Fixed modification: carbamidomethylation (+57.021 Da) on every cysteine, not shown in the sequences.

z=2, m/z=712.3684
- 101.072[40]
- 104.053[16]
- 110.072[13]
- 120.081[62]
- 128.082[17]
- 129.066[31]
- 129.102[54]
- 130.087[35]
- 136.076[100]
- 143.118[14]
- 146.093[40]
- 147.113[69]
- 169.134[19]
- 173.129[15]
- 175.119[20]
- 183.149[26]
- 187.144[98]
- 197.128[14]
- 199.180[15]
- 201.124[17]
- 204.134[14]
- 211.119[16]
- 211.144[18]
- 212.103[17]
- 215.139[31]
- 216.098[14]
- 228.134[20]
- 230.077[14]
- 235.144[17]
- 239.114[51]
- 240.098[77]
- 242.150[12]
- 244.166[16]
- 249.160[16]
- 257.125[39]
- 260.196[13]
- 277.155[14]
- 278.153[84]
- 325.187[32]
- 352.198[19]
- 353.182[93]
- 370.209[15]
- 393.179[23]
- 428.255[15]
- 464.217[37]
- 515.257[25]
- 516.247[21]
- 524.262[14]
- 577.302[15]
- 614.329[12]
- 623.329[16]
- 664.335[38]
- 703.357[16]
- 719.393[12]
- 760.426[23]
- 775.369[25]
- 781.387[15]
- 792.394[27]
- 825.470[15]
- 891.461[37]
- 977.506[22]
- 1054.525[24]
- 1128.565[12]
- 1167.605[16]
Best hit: QQLYVQSIADMK (prob. 0.99)
Mods: none
Elemental formula: C62H102N16O20S
Monoisotopic mass: 1422.7177 Da
Share of listed intensity explained: 62%
Backbone bonds with an ion: 10 of 11
Source protein: Spectrin beta chain (unc-70, E0AHA7)
Assigned peaks: a1 = 101.072, imm M = 104.053, y1-H2O = 129.102, y1-NH3 = 130.087, imm Y = 136.076, y1 = 147.113, int. SI-CO = 173.129, int. SI = 201.124, int. QS = 216.098, int. VQ = 228.134, b2-H2O = 239.114, b2-NH3 = 240.098, int. QL = 242.150, int. LY-CO = 249.160, b2 = 257.125, int. LY = 277.155, y2 = 278.153, b3-H2O = 352.198, b3-NH3 = 353.182, b3 = 370.209, y3 = 393.179, y4 = 464.217, b4-H2O = 515.257, b4-NH3 = 516.247, y5 = 577.302, b5-H2O = 614.329, y6 = 664.335, precursor-H2O^2 = 703.357, y7-NH3 = 775.369, y7 = 792.394, y8 = 891.461, y9 = 1054.525, b10-H2O = 1128.565, y10 = 1167.605

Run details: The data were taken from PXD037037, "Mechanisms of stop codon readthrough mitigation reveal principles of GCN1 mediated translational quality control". Organisms in this study: Caenorhabditis elegans and Homo sapiens. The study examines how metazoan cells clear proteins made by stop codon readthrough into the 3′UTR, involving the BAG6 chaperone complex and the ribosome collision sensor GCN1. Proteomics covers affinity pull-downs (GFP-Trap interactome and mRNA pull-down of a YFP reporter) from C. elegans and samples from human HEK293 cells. Digestion was done with trypsin. Spectra were recorded on Q Exactive HF using HCD fragmentation.